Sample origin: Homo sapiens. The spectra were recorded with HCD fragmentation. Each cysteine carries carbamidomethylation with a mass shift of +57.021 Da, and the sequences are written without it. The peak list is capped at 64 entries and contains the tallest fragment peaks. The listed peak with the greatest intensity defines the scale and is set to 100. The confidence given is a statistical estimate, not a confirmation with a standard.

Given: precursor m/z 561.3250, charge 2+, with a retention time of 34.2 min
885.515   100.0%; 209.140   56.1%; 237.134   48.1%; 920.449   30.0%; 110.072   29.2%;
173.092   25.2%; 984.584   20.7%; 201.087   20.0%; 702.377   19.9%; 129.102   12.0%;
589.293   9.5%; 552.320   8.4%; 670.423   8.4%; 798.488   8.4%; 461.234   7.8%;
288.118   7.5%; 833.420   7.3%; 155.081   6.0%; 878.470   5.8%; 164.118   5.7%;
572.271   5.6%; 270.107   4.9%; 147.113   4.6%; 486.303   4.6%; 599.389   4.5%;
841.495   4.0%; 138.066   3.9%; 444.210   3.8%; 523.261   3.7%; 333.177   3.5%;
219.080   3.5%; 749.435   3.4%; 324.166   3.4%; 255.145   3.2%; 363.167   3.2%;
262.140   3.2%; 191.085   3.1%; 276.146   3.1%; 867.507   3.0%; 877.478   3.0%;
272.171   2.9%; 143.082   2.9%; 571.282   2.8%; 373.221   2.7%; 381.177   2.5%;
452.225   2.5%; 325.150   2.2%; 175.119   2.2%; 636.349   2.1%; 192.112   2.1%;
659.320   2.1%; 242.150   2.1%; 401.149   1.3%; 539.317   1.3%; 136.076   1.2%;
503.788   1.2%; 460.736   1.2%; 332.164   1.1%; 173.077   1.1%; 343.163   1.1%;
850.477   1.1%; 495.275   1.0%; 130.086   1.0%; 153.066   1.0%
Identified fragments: 175.119 (y1 +R) | 272.171 (y2 +P) | 373.221 (y3 +T) | 486.303 (y4 +L) | 599.389 (y5 +I) | 670.423 (y6 +A) | 798.488 (y7 +Q) | 885.515 (y8 +S) | 984.584 (y9 +V) | 237.134 (b2 +HV) | 324.166 (b3 +S) | 452.225 (b4 +Q) | 523.261 (b5 +A) | 636.349 (b6 +I) | 749.435 (b7 +L) | 850.477 (b8 +T) | 255.145 (y2-NH3) | 867.507 (y8-H2O) | 209.140 (a2) | 552.320 (precursor-H2O²⁺) | 110.072 (imm. H)
Possible identities:
  HVSQAILTPR (firm, 99%)
Modified residues: none
Calculated mass: 1120.6353 Da
Precursor error: +0.1 ppm
Cleavages seen: 9 of 9
Taxon: Homo sapiens
Measured neutral mass: 1120.635 Da
Order taken from the database: none